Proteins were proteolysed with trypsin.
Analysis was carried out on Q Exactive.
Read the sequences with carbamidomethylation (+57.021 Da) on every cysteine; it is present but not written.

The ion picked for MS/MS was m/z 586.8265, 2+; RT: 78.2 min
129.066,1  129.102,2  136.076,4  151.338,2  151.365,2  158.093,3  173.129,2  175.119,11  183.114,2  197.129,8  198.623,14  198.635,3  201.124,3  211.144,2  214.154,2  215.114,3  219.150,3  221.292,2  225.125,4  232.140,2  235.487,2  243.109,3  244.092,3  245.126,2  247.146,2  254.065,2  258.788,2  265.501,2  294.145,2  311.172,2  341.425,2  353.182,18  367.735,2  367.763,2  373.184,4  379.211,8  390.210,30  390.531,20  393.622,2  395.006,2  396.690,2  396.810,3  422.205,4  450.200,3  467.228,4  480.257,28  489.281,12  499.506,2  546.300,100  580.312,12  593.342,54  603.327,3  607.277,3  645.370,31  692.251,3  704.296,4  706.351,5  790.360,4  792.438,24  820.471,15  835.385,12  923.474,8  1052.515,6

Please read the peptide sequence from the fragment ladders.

Precursor: m/z 586.8265; charge: 2+; neutral mass: 1171.638 Da.

The y-ion series, read from the C-terminus, with a start of 19.018 (water plus a proton):
y1 175.119: +156.101 = R
y2 232.140: +57.021 = G
y3 379.211: +147.071 = F
y4 480.257: +101.046 = T
y5 593.342: +113.085 = L/I
y7 820.471: +227.129 = a gap that could be A + R, or L/I + N, or Q + V
What is left from the last y ion to MH+: 352.17 = an open gap

b fragments, read from the N-terminus, starting with one proton (1.007):
b ion 225.125: +224.118 = an open gap
b ion 353.182: +128.057 = Q
b ion 467.228: +114.046 = N
b ion 580.312: +113.084 = L/I

Partial sequence: (224.118 Da)QNLLTFGR. L is written for L/I.

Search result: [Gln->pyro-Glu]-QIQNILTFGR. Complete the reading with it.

224.118 = [Gln->pyro-Glu]-QI (calculated 224.116)
The whole peptide comes to 1171.635 Da, against 1171.638 measured.

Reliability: confident, 99%
Fragment annotation: 158.093 [y1-17] | 175.119 [y1] | 197.129 [a2] | 215.114 [y2-17] | 225.125 [b2] | 232.140 [y2] | 353.182 [b3] | 379.211 [y3] | 450.200 [b4-17] | 467.228 [b4] | 480.257 [y4] | 580.312 [b5] | 593.342 [y5] | 820.471 [y7]
Probably mixed in: ISGSDFVEMFVGVGASR [z=3] - 201.124 [b2] | 390.210 [y4] | 489.281 [y5] | 546.300 [y6] | 607.277 [b6] | 645.370 [y7] | 792.438 [y8] | 835.385 [b8] | 923.474 [y9]